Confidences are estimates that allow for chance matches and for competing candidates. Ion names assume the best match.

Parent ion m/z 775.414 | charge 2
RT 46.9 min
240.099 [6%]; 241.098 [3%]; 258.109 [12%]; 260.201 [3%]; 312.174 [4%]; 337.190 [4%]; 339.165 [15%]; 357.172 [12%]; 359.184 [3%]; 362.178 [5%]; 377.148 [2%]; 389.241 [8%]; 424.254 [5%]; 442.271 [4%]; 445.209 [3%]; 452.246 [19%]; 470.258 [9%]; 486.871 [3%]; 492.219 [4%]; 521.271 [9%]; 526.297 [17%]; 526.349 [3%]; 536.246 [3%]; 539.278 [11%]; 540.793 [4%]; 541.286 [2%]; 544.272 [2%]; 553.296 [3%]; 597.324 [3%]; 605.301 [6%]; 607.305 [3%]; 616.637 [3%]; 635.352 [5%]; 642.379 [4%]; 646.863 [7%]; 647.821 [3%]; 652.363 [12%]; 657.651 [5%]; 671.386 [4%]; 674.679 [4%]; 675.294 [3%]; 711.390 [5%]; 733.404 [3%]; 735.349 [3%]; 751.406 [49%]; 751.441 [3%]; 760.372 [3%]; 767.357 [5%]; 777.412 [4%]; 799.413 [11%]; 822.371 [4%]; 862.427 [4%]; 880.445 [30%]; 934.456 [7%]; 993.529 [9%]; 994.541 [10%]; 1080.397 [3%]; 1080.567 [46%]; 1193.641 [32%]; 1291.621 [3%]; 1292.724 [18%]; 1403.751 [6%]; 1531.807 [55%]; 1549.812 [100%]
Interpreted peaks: 260.201 (y2) | 389.241 (y3) | 526.297 (y4) | 751.406 (y6) | 880.445 (y7) | 993.529 (y8) | 1080.567 (y9) | 540.793 (y9++) | 1193.641 (y10) | 597.324 (y10++) | 1292.724 (y11) | 646.863 (y11++) | 258.109 (b2) | 357.172 (b3) | 470.258 (b4) | 799.413 (b7) | 733.404 (y6-H2O) | 862.427 (y7-H2O) | 1403.751 (y12-NH3) | 240.099 (b2-H2O) | 339.165 (b3-H2O) | 452.246 (b4-H2O) | 539.278 (b5-H2O) | 652.363 (b6-H2O) | 1549.812 (p) | 492.219 (internal EPQH) | 605.301 (internal PQHEL) | 994.541 (y8 isotope)
Candidates:
  EQVLSLEPQHELK (99%)
Mods: none
Elemental formula: C68H112N18O23
Explained intensity: 71%
Bond coverage: 9 of 12
Precursor neutral mass: 1548.813 Da
Order taken from the database: E1-Q2, P8-Q9, L12-K13

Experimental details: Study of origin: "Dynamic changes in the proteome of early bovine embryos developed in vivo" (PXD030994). Sample from Bos taurus. Protease for the digest: trypsin. The experiment used timsTOF Pro as its mass spectrometer.